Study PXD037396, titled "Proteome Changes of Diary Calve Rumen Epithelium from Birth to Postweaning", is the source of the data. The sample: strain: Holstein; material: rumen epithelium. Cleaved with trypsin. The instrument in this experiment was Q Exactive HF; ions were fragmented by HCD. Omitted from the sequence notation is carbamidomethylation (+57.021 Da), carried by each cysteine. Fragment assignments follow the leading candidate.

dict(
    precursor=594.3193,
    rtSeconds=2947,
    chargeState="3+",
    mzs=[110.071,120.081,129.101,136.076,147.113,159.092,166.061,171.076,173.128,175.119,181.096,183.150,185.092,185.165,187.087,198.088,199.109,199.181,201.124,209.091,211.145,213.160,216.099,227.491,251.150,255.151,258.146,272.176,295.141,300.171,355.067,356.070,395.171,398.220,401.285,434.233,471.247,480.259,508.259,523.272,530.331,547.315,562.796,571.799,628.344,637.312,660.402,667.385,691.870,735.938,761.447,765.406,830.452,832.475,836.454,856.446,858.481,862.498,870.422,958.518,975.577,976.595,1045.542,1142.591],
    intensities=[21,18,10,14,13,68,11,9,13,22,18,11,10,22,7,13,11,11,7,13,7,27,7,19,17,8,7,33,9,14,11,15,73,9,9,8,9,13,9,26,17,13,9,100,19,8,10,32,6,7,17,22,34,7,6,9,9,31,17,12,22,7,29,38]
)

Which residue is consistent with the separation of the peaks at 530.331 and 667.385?
Peak-to-peak difference 137.054; matches histidine (H), residue mass 137.059.

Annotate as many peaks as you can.
mz,ion
110.071,imm. H
136.076,imm. Y
159.092,imm. W
175.119,y1
183.150,internal LP-CO
185.092,internal PS
198.088,internal SQ-H2O
199.109,a2
209.091,b2-H2O
211.145,internal LP
216.099,internal SQ
272.176,internal WL-CO
300.171,internal WL
395.171,b3-H2O
401.285,y3
471.247,y7-NH3++
508.259,b4-H2O
523.272,y8++
530.331,y4
562.796,y9-H2O++
571.799,y9++
628.344,y10++
667.385,y5
830.452,y6
958.518,y7
1045.542,y8
1142.591,y9

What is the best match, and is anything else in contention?
EPWLLPSQYHEIIR
Conf.: almost certain, 99%
Other possibilities: none close
Likely interfering peptide: VLITTLITASR, charge 2, m/z 594.37; its peaks: b2 213.160, y4 434.233, y5 547.315, y6 660.402, y7 761.447, y8 862.498, y9 975.577